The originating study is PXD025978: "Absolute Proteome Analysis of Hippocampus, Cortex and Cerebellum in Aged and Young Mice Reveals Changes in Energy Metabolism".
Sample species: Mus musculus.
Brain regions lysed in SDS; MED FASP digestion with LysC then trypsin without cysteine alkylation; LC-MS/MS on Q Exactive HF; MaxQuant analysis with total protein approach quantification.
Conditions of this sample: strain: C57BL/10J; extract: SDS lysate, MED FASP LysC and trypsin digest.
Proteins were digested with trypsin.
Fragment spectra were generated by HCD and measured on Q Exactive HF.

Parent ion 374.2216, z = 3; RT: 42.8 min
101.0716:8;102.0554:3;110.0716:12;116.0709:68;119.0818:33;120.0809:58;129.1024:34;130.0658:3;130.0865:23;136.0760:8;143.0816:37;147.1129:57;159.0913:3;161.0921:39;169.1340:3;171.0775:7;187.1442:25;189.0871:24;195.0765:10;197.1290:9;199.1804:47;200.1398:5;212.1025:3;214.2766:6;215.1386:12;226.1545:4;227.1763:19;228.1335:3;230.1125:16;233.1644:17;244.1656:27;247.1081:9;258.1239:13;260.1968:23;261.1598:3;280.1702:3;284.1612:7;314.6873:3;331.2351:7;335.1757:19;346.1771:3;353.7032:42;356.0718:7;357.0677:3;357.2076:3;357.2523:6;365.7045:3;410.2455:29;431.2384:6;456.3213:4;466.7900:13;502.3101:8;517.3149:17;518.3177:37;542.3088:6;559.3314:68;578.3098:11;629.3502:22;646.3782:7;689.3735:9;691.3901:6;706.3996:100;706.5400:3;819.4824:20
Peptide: STLLFGQRAK (99%)
Elemental formula: C50H85N15O14; Precursor mass error: +2.6 ppm; Explained intensity: 62%; Bonds covered: 7 of 9; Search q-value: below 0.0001; Protein match: Kinesin-1 heavy chain (Kif5b, Q61768); Residues: 314-323; Neutral mass: 1119.643 Da; Stretches of unproven order: Q7-A9
Explained peaks: Imm-Q at 101.07; Imm-F at 120.08; y1-H2O at 129.10; y1-NH3 at 130.09; y1 at 147.11; a2 at 161.09; b2-H2O at 171.08; TL-CO internal at 187.14; b2 at 189.09; TL-H2O internal at 197.13; LL-CO internal at 199.18; y2-H2O at 200.14; TL internal at 215.14; LL internal at 227.18; LF-CO internal at 233.16; LF internal at 261.16; y5++ at 280.17; b3-H2O at 284.16; y6++ at 353.70; y7++ at 410.25; y8++ at 466.79; y4 at 502.31; y9++ at 517.31; y5-NH3 at 542.31; y5 at 559.33; y6-NH3 at 689.37; y6 at 706.40; y7 at 819.48